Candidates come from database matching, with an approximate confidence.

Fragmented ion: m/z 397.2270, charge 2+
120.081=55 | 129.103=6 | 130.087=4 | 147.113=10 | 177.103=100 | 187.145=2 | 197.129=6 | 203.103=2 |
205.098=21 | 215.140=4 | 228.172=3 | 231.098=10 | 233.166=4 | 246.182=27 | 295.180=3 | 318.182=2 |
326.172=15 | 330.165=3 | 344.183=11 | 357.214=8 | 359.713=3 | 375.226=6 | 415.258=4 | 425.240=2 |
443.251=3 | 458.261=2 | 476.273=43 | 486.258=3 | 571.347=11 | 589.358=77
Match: GFLTEVK
P(correct): 99%
Lower-ranked matches: none found
Calculated monoisotopic mass: 792.4382 Da; Precursor error: +1.6 ppm; Share of listed intensity explained: 97%; Stretches of unproven order: G1-F2
Peak assignments: F immonium (120.081), y1-H2O (129.103), y1-NH3 (130.087), y1 (147.113), a2 (177.103), internal-LT-CO (187.145), internal-LT-H2O (197.129), internal-TE-CO (203.103), b2 (205.098), internal-LT (215.140), y2-H2O (228.172), internal-TE (231.098), y2 (246.182), y5++ (295.180), b3 (318.182), internal-LTE-H2O (326.172), internal-TEV (330.165), internal-LTE (344.183), y3-H2O (357.214), y6-H2O++ (359.713), y3 (375.226), internal-LTEV (443.251), y4-H2O (458.261), y4 (476.273), y5-H2O (571.347), y5 (589.358)

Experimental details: Organism of origin: Homo sapiens. Protease used: trypsin. Peptides were fragmented with HCD.